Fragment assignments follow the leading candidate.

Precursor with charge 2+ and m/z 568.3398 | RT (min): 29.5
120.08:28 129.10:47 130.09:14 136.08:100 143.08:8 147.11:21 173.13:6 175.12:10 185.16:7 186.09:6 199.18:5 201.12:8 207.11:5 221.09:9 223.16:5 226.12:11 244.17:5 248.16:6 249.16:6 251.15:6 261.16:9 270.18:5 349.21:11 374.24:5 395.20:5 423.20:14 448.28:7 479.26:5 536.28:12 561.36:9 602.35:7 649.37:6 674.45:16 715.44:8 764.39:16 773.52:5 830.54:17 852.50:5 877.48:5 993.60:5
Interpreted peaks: 136.08 = immonium Y, 129.10 = y1-H2O+, 147.11 = y1+, 830.54 = y8+, 674.45 = y6+, 130.09 = y1-NH3+, 349.21 = y3+, 561.36 = y5+, 221.09 = internal YG, 201.12 = internal VT, 143.08 = b2+, 448.28 = y4+, 248.16 = y2+, 173.13 = internal VT-CO, 773.52 = y7+, 993.60 = y9+, 270.18 = internal GVI
Ranked matches:
* AAYGVILVTTK (low, 50%)
* AAYGVIIVTTK (low, 50%)
The I/L forms fit the peaks equally well.

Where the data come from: The sample was digested using trypsin. How were the spectra acquired? On Q Exactive HF, using HCD.